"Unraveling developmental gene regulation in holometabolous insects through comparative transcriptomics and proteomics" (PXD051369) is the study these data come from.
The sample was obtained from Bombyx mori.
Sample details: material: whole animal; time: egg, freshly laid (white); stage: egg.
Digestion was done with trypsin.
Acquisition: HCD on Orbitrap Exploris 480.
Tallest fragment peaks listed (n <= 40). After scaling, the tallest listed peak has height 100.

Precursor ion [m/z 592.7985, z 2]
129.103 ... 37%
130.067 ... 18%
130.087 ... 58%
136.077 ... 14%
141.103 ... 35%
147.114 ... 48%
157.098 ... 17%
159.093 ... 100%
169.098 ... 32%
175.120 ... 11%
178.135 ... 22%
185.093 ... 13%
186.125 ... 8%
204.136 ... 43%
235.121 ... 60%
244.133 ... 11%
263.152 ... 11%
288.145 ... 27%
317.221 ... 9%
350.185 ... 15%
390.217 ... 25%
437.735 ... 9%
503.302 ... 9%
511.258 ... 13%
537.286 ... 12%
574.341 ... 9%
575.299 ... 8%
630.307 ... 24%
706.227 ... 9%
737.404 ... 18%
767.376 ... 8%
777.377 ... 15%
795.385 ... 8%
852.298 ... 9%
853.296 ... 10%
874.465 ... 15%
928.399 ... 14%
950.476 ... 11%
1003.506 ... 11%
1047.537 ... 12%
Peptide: unassigned